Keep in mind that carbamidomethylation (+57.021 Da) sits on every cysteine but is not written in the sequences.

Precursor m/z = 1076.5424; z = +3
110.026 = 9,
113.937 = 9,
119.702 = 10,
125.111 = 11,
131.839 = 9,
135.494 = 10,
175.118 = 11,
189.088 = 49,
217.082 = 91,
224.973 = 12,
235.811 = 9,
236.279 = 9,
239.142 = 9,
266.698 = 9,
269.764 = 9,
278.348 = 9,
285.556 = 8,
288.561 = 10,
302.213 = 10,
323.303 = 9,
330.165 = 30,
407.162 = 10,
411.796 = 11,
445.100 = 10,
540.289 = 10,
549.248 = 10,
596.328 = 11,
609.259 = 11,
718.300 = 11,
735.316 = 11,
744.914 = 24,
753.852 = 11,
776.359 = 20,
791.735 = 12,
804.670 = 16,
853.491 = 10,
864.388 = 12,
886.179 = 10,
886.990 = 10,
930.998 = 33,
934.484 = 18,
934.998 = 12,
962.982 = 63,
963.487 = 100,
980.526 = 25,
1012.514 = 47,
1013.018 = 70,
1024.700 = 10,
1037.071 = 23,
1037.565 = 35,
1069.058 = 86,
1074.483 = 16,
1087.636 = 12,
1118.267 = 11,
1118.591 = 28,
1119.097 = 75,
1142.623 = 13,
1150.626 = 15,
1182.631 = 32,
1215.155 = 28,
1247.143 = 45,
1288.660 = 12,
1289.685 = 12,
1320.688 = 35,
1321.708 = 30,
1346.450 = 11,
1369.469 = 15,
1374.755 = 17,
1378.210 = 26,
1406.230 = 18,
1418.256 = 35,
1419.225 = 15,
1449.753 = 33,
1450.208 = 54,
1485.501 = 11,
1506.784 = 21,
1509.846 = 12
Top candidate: SELSGNFEQVIVGMM[Oxidation]TPTVLYDVQELRR
Match confidence: 0.55
Next best: SELSGNFEQVIVGM[Oxidation]MTPTVLYDVQELRR (0.40)
Taxon: Homo sapiens
Peak annotations (best match):
175.118 y1
596.328 y9++
744.914 y12++
934.484 y15++
962.982 y16++
1012.514 y17++
1069.058 y18++
1118.591 y19++
1182.631 y20++
1247.143 y21++
1320.688 y22++
1406.230 y24++
1449.753 y25++
217.082 b2
330.165 b3
735.316 b7
864.388 b8
1374.755 y11-NH3
980.526 y17-CH4SO++
1150.626 y20-CH4SO++
1215.155 y21-CH4SO++
718.300 b7-NH3
1074.483 b10-NH3
189.088 a2
963.487 y16++ M+1
1013.018 y17++ M+1

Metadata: The biological source of the sample is Homo sapiens. Protease: trypsin. Fragmentation used: HCD.